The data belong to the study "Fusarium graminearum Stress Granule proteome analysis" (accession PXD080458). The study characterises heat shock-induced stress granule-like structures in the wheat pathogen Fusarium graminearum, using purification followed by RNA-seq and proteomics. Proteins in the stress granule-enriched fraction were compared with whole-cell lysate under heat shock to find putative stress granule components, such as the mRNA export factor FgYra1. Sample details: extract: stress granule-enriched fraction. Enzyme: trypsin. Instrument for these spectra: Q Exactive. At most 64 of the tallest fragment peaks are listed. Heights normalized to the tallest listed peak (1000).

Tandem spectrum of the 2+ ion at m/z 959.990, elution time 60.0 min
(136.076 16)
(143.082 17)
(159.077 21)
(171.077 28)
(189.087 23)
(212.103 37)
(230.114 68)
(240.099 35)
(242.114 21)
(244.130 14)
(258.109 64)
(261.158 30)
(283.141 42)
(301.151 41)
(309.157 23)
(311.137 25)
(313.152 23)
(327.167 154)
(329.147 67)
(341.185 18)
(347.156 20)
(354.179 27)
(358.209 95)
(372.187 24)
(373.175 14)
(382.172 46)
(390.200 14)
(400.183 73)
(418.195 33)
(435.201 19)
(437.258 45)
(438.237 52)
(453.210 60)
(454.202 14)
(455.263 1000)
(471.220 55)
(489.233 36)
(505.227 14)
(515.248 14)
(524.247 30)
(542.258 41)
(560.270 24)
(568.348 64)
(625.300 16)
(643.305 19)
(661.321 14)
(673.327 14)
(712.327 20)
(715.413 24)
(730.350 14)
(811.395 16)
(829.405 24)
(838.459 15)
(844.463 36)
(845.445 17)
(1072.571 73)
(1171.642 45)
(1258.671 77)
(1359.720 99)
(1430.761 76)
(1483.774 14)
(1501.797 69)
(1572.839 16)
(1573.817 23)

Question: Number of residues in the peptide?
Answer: 19 residues in total.

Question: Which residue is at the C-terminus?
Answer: K (lysine).

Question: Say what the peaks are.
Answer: y2 +NK (261.158) | y3 +P (358.209) | y4 +P (455.263) | y5 +L (568.348) | y6 +F (715.413) | y7 +E (844.463) | y9 +LD (1072.571) | y10 +V (1171.642) | y11 +S (1258.671) | y12 +T (1359.720) | y13 +A (1430.761) | y14 +A (1501.797) | y15 +A (1572.839) | b2 +ST (189.087) | b4 +SA (347.156) | b5 +A (418.195) | b6 +A (489.233) | b7 +A (560.270) | b8 +T (661.321) | y2-NH3 (244.130) | y3-NH3 (341.185) | y4-NH3 (438.237) | y14-H2O (1483.774) | b2-H2O (171.077) | b3-H2O (258.109) | b4-H2O (329.147) | b5-H2O (400.183) | b6-H2O (471.220) | b7-H2O (542.258) | b8-H2O (643.305) | b10-H2O (829.405) | a5 (390.200) | AA internal (143.082) | SA internal (159.077) | PN internal (212.103) | SAA internal (230.114) | SAAA internal (301.151) | PPN internal (309.157)

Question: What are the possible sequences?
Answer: {"STSAAAATSVLDEFLPPNK": "secure"}